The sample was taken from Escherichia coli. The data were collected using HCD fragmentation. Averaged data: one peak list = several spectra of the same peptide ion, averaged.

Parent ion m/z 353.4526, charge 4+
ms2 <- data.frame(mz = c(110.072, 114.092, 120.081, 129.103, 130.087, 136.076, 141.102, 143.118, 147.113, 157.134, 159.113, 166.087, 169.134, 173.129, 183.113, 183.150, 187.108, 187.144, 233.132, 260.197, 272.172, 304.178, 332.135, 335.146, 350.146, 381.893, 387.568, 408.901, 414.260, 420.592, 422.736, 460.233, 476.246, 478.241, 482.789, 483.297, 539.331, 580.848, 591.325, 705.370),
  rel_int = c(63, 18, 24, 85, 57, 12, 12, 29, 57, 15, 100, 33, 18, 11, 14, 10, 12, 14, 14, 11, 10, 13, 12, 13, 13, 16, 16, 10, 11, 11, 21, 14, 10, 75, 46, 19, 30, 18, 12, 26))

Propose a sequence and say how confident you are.
SVM[Oxidation]LHRPNLSLK (very strong, 99%)

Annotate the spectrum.
110.072 H immonium | 129.103 y1-H2O | 130.087 y1-NH3 | 147.113 y1 | 159.113 a2 | 187.108 b2 | 260.197 y2 | 408.901 y10³⁺ | 414.260 y7²⁺ | 476.246 b8²⁺ | 482.789 y8²⁺ | 483.297 y8²⁺ iso1 | 539.331 y9²⁺